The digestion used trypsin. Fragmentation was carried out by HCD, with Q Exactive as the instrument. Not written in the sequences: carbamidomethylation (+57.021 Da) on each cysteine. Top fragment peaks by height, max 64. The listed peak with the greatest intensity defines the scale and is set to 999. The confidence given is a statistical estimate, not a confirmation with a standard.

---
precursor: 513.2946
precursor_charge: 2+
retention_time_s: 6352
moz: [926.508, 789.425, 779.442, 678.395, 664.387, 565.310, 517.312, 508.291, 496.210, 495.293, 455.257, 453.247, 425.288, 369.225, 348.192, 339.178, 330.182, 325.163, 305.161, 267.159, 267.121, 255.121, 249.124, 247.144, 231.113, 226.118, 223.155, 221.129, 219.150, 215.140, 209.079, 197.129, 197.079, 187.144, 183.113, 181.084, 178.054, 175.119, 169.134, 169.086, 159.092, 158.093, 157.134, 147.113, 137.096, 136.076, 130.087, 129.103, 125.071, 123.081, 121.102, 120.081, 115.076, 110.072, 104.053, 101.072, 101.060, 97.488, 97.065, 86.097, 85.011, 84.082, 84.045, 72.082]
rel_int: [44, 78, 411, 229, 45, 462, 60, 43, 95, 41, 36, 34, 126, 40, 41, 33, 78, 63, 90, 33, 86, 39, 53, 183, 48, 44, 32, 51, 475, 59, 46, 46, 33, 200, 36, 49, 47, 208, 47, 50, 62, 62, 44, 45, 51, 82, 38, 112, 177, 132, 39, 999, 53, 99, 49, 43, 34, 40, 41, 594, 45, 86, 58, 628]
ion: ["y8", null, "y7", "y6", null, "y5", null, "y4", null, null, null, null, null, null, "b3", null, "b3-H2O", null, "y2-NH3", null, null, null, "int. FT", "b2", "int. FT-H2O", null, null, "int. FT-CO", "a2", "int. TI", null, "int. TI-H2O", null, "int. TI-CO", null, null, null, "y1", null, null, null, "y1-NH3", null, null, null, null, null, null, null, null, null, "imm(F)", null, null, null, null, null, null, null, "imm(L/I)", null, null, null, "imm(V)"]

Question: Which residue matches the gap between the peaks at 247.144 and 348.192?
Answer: They sit 101.048 apart, and that matches threonine (T) (residue mass 101.048).

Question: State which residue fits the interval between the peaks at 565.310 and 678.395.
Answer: A difference of 113.085 is observed; it matches leucine or isoleucine (L/I), residue mass 113.084.

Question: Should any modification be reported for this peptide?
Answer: No.

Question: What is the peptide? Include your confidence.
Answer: {"VFTIGSVFR": "99%"}

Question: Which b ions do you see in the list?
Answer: b2 and b3.

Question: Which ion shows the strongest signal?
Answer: At m/z 120.081 the ion is imm(F), which denotes the immonium ion of phenylalanine.

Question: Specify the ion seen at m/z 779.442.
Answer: The peak at m/z 779.442 is assigned to y7, which represents the last 7 residues (TIGSVFR), charge 1+.

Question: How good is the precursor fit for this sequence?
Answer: The m/z calculates to 513.2926, so the error is +4.0 ppm.